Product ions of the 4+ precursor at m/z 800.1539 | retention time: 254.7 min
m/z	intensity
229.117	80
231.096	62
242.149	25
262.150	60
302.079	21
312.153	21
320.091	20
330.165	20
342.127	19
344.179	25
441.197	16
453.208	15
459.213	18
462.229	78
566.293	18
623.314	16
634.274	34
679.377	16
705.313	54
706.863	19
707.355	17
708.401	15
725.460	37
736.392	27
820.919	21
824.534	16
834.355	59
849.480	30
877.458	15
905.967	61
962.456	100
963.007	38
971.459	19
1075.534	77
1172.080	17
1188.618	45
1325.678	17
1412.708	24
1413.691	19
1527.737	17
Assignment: [+42.0106]-ETELQGVC[+57.0215]DTVLGLLDSHLIKEAGDAESR - 0.90
PTMs: acetylation on the N-terminus and carbamidomethylation on C8; Formula: C134H221N37O51S; Monoisotopic mass: 3196.5558 Da; Precursor mass error: +9.6 ppm; Protein match: 14-3-3 protein sigma (SFN, P31947); Position in protein: 89-117; Observed mass: 3196.586 Da; Residues whose order the peaks leave open: E1-L12, G24-D25, A26-E27, S28-R29
Fragment ions:
mz,ion
229.117,internal-LD
231.096,internal-TE
242.149,internal-LQ
262.150,y2
344.179,internal-TEL
453.208,internal-LDSH
462.229,y4
634.274,y6
705.313,y7
706.863,y13^2
820.919,y15^2
834.355,y8
877.458,y16^2
905.967,y17^2
962.456,y9
1075.534,y10
1188.618,y11
1325.678,y12
1412.708,y13
1527.737,y14

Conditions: Taxonomy: Homo sapiens. Biopsies homogenized in sodium deoxycholate buffer, FASP trypsin digestion, ethyl acetate phase inversion cleanup; nanoLC C18 50 cm column, 225 min gradient, Q Exactive Plus positive mode DDA top12, technical triplicates. Recorded for this sample: material: colon mucosa biopsy (sigmoid); clinical group: ulcerative colitis (non-inflamed tissue); method: nanoLC C18, Q Exactive Plus, positive DDA, label-free. Note that fragmentation was by HCD.